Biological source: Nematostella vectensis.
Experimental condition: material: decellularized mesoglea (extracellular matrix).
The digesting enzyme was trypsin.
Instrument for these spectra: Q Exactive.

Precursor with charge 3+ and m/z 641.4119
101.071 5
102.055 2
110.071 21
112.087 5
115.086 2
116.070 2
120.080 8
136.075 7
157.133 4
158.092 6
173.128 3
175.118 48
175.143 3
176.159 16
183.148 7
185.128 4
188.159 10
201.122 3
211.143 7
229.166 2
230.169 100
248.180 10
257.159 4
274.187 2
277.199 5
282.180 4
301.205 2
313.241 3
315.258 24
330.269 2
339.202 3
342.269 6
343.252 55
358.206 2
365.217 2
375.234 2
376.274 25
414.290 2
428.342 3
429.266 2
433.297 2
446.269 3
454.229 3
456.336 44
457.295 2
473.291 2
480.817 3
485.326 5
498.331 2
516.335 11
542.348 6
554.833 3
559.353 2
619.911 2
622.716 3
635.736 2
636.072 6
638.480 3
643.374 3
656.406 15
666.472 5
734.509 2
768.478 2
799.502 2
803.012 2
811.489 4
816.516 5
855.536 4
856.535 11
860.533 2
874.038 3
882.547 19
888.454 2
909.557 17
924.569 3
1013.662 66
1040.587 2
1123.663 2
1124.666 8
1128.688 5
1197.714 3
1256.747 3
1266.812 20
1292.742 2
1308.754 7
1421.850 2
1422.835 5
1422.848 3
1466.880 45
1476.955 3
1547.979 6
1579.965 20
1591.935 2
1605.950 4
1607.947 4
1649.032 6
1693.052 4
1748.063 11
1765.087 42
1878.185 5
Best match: (tmt)-ILPLQDK(tmt)PLATVR
Estimated probability: 99%
Modifications: a TMT 6/10/11-plex tag on the N-terminus and a TMT 6/10/11-plex tag on K7 | Elemental formula: C83[13C]8H158N20[15N]2O22 | Calculated mass: 1921.2130 Da | Share of listed intensity explained: 62% | Cleavages seen: 11 of 12 | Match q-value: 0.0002
Matched peaks: 230.169 (cleaved tag) | 1013.662 (y7) | 343.252 (b1) | 175.118 (y1) | 1466.880 (y11) | 456.336 (b2) | 315.258 (a1) | 1266.812 (b7) | 1579.965 (y12) | 909.557 (b6) | 656.406 (y6) | 183.148 (int(LP-CO)) | 211.143 (int(LP)) | 1649.032 (b11) | 1547.979 (b10) | 158.092 (y1-NH3) | 666.472 (b4) | 112.087 (immonium R-NH3) | 1128.688 (y8) | 101.071 (immonium Q) | 811.489 (int(PLQDK(tmt))) | 282.180 (int(PLA)) | 157.133 (int(LA-CO)) | 257.159 (y2-NH3) | 185.128 (int(LA)) | 638.480 (a4) | 454.229 (int(PLQD)) | 428.342 (a2) | 339.202 (int(PLQ)) | 446.269 (y4) | 201.122 (int(TV)) | 1256.747 (y9) | 173.128 (int(TV-CO)) | 1476.955 (b9) | 635.736 (prec-NH3^3+) | 473.291 (int(DK(tmt))) | 559.353 (y5) | 274.187 (y2) | 498.331 (y7-H2O^2+) | 375.234 (y3) | 358.206 (y3-NH3)